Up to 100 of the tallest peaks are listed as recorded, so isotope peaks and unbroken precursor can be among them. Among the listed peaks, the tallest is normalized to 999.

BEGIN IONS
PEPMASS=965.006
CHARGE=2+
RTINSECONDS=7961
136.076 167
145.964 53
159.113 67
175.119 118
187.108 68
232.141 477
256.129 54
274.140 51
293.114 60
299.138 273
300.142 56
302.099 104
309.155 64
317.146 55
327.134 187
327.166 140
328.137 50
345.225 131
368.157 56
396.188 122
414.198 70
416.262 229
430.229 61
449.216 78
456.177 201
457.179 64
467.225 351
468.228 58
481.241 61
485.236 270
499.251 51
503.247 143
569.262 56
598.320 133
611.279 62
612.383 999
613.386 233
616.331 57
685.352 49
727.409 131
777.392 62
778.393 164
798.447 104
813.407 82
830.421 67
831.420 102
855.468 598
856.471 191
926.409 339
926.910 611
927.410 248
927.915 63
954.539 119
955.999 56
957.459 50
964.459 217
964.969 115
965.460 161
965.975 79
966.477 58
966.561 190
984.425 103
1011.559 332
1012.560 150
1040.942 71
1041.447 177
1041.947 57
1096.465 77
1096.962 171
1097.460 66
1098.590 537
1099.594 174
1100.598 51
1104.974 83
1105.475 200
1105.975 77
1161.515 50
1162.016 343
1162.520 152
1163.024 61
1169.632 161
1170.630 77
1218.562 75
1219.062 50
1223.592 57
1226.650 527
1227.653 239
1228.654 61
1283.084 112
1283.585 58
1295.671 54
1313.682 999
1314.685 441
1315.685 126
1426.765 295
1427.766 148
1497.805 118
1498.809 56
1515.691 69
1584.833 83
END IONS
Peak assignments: 175.12 y1 +R, 232.14 y2 +G, 345.23 y3 +I, 416.26 y4 +A, 612.38 y6 +PV, 727.41 y7 +D, 798.45 y8 +A, 855.47 y9 +G, 954.54 y10 +V, 1011.56 y11 +G, 1098.59 y12 +S, 1169.63 y13 +A, 1226.65 y14 +G, 1313.68 y15 +S, 1426.77 y16 +I, 1497.81 y17 +A, 1584.83 y18 +S, 187.11 b2 +SV, 274.14 b3 +S, 503.25 b6 +ASA, 616.33 b7 +I, 831.42 b10 +SGA, 1295.67 y15-H2O, 256.13 b3-H2O, 327.17 b4-H2O, 414.20 b5-H2O, 485.24 b6-H2O, 598.32 b7-H2O, 685.35 b8-H2O, 813.41 b10-H2O, 957.46 b12-H2O, 159.11 a2, 956.00 p-H2O++, 317.15 int SASA, 613.39 y6 iso1, 856.47 y9 iso1, 1012.56 y11 iso1, 1099.59 y12 iso1, 1100.60 y12 iso2, 1170.63 y13 iso1, 1227.65 y14 iso1, 1228.65 y14 iso2, 1314.69 y15 iso1, 1315.69 y15 iso2, 1427.77 y16 iso1, 1498.81 y17 iso1
Peptide candidates:
1) SVSASAISGASGVGADPVAIGR | high, 99%
Molecular formula: C80H137N25O30
Intensity explained: 58%
Cleavages seen: 19 of 21
Precursor neutral mass: 1927.997 Da
Residues the ladder does not order: S1-V2, P17-V18

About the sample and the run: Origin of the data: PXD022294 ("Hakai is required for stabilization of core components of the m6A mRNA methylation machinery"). Sample origin: Drosophila melanogaster. Sample details: strain: S2R+; material: cells; genotype: control knockdown (lacZ dsRNA). Protein digestion was performed with trypsin. The instrument was Q Exactive Plus, and the fragmentation method was HCD.